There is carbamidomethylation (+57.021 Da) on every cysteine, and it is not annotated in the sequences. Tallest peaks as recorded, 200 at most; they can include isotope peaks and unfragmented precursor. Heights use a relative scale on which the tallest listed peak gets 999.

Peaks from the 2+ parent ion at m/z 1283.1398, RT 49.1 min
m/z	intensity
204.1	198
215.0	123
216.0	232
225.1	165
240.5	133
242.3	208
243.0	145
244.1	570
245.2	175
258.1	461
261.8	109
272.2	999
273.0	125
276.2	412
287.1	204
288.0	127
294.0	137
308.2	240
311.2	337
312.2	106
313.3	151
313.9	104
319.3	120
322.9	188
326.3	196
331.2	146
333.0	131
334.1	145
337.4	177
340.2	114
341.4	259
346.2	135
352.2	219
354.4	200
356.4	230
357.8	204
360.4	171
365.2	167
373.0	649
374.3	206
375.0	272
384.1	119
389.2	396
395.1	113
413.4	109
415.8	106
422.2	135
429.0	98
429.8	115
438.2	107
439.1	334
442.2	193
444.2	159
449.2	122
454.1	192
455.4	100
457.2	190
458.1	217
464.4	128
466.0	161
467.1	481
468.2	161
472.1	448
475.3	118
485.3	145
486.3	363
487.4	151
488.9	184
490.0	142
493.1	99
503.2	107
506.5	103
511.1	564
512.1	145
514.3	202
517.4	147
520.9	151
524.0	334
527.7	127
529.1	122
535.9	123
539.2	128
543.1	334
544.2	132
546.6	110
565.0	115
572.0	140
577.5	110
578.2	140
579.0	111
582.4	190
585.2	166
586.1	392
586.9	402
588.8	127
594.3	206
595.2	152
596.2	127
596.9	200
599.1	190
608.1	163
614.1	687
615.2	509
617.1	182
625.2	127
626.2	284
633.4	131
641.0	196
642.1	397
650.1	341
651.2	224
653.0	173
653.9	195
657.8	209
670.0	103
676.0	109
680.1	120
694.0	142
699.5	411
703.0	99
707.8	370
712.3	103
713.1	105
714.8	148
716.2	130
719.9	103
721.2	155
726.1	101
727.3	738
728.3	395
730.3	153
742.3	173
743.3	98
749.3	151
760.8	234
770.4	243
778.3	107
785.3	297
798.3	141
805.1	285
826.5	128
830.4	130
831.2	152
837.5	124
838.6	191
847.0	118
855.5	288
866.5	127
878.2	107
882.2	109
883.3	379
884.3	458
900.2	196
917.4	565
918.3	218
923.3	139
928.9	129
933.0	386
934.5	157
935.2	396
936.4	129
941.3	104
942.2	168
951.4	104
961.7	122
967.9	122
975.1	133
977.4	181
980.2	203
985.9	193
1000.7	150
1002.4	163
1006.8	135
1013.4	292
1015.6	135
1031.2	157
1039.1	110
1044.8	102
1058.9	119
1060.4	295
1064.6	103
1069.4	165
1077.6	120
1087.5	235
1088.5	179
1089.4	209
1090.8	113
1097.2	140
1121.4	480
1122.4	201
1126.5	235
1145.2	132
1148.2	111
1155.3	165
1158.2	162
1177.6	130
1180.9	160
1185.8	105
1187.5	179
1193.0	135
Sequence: LKNEEIGVGFNAATGEWVNM[Oxidation]IEK
Chance of being right: 99%
Modified residues: oxidation on M20 | Formula: C113H177N29O37S | Explained intensity: 15% | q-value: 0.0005 | From protein: Chaperonin GroEL (groEL, P28598) | Residues: 466-488 | Taxon: Bacillus subtilis
Peaks accounted for: 225.1 b2-NH3 | 276.2 y2 | 389.2 y3 | 467.1 b4-H2O | 468.2 b4-H2O 13C | 485.3 b4 | 614.1 b5 | 650.1 y5 | 727.3 b6 | 728.3 b6 13C | 749.3 y6 | 883.3 b8 | 923.3 b9-NH3 | 935.2 y7 | 1069.4 b10-H2O | 1087.5 b10 | 1088.5 b10 13C | 1121.4 y9 | 1122.4 y9 13C

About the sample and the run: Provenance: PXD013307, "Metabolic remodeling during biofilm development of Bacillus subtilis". The origin of the sample is Bacillus subtilis subsp. subtilis NCIB 3610 = ATCC 6051 = DSM 10. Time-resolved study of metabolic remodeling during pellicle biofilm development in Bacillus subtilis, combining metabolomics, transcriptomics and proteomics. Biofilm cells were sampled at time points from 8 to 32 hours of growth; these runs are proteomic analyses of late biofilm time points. Conditions of this sample: strain: NCIB 3610; material: pellicle biofilm cells; time: 32 h. Proteolysis: trypsin. Fragmentation | HCD. Fragment tolerance: 0.5 m/z.